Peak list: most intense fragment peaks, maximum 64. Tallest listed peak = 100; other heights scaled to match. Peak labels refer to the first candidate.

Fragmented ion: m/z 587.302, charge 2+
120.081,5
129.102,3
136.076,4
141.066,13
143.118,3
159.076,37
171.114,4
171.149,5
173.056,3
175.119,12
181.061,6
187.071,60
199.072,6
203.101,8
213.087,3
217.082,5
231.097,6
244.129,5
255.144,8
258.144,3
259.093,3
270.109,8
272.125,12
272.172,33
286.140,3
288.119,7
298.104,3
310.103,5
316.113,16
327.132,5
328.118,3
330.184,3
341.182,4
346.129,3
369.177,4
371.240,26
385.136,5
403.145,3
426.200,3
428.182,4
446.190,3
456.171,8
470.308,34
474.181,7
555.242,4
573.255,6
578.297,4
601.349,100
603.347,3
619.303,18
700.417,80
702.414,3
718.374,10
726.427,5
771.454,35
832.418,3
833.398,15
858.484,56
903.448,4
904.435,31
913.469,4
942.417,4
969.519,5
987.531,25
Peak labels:
y1	175.119
y2	272.172
y3	371.240
y4	470.308
y5	601.349
y6	700.417
y7	771.454
y8	858.484
y9	987.531
b2	187.071
b3	316.113
b4	403.145
b5	474.181
b6	573.255
y2-NH3	255.144
y9-H2O	969.519
b3-H2O	298.104
b4-H2O	385.136
b5-H2O	456.171
b6-H2O	555.242
a2	159.076
a3	288.119
a5	446.190
precursor-H2O^2+	578.297
AV-CO internal	143.118
AV internal	171.114
ES-H2O internal	199.072
ES internal	217.082
EE-CO internal	231.097
SAV internal	258.144
EE internal	259.093
VMV internal	330.184
Proposed peptide: GEESAVMVVPR
Match confidence: very high
PTMs: none
Elemental formula: C49H84N14O17S
Calculated monoisotopic mass: 1172.5860 Da
Explained intensity: 75%
Cleavages seen: 9 of 10
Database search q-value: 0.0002
Neutral mass: 1172.589 Da
Probable co-eluting peptide: DGVANVSIEDR [z=2] - b2 173.056, b3 272.125, y5 619.303, y6 718.374, y7 832.418, y8 903.448

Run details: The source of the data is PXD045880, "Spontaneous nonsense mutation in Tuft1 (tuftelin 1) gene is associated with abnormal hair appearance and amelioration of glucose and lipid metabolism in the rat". Sample species: Rattus norvegicus. Enzyme used for proteolysis: trypsin. Instrument = Orbitrap Exploris 480; fragmentation = HCD.